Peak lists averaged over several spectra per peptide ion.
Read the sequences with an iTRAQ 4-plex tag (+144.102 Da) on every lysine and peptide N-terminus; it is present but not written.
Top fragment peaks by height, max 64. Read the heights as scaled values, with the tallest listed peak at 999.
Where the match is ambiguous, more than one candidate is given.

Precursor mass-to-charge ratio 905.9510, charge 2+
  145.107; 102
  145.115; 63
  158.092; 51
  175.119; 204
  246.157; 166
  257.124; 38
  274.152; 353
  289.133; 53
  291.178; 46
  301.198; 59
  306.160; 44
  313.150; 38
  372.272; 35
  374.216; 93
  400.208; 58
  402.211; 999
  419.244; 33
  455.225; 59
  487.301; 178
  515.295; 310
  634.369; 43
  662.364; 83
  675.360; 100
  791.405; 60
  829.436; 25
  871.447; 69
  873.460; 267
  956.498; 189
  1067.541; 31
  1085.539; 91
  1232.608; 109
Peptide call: EQIFEM(ox)PTGGAAIMR
ID confidence: 99%
Other contenders: nothing close
Mods: oxidation on M6; Chemical formula: C75[13C]3H127N20[15N]O24S2; Monoisotopic mass: 1809.8875 Da; Matched intensity: 90%
Explained peaks:
- tag ion, 145.107
- y1-17, 158.092
- y1, 175.119
- a1, 246.157
- int(GGAA), 257.124
- b1, 274.152
- y2-17, 289.133
- y2, 306.160
- int(PTGG), 313.150
- a2, 374.216
- b2, 402.211
- y3, 419.244
- int(PTGGAA), 455.225
- a3, 487.301
- b3, 515.295
- a4, 634.369
- b4, 662.364
- y7, 675.360
- b5, 791.405
- y9, 873.460
- y10-64, 956.498
- y11-64, 1085.539
- y12-64, 1232.608

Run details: The biological source of the sample is Arabidopsis thaliana. Which fragmentation method? HCD.